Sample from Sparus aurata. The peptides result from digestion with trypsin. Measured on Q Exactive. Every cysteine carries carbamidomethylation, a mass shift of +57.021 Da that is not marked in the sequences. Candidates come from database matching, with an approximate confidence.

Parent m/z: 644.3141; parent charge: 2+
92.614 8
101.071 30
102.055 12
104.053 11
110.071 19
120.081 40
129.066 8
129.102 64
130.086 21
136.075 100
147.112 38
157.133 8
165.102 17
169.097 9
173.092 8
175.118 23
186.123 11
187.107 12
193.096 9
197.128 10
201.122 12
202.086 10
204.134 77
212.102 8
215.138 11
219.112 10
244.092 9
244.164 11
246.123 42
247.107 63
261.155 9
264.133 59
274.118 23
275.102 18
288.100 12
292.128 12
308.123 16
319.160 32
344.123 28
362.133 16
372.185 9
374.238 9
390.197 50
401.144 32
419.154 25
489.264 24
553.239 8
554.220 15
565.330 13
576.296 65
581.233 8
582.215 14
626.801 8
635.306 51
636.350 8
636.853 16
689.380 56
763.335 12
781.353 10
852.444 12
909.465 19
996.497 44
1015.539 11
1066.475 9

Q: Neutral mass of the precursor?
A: M = (m/z − 1.00728) × 2 = 1286.614 Da.

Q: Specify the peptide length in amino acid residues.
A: 12 amino acid residues.

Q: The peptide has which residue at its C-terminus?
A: K, that is, lysine.

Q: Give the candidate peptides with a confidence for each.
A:
* QYSGYLSVADGK 99%

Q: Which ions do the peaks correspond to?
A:
136.075: imm. Y
204.134: y2
576.296: y6
129.102: y1-H2O
264.133: a2
689.380: y7
635.306: parent-H2O++
390.197: y4
996.497: y10
147.112: y1
319.160: y3
101.071: a1
419.154: b4-NH3
489.264: y5
274.118: b2-H2O
130.086: y1-NH3
909.465: y9
275.102: b2-NH3
308.123: int YSG
362.133: b3-NH3
582.215: b5-NH3
187.107: y2-NH3
201.122: int LS
852.444: y8
292.128: b2
186.123: y2-H2O
781.353: b7-H2O
244.092: int ADG
1066.475: b10-H2O
372.185: y4-H2O
581.233: b5-H2O

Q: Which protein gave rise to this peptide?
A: Carboxypeptidase (ctsa, A0A671V0U9), residues 40 to 51.

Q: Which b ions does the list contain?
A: b2.